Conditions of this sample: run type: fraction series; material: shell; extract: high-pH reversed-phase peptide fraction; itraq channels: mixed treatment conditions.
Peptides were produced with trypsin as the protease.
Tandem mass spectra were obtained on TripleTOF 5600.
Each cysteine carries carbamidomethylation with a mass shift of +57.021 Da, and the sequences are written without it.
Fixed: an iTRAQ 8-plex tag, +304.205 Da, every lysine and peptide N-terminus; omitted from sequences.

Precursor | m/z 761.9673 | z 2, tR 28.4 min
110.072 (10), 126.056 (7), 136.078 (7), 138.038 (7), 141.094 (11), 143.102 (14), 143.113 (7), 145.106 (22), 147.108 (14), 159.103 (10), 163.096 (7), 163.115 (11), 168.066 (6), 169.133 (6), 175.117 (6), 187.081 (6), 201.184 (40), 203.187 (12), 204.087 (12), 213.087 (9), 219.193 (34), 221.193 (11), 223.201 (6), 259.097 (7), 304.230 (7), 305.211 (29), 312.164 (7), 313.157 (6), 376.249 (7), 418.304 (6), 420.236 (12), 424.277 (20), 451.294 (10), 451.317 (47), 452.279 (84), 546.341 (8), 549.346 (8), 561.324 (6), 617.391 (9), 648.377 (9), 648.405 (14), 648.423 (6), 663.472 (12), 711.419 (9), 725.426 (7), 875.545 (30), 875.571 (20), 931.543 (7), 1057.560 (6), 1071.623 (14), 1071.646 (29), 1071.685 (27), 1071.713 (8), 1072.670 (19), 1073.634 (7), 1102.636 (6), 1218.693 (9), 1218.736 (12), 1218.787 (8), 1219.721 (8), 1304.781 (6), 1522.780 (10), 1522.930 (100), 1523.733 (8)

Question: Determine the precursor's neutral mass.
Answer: From (m/z − 1.00728) × 2 we get 1521.920 Da.

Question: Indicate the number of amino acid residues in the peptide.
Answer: 8 amino acid residues.

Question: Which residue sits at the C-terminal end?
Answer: Lysine, i.e. K.

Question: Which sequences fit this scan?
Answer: FPVPDVIK (high)

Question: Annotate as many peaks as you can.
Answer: 452.28 (b1), 451.32 (y1), 875.55 (y5), 305.21 (tag ion), 1071.69 (y7), 648.41 (b3), 663.47 (y3)

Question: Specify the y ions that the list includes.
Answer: y1, y3, y5 and y7.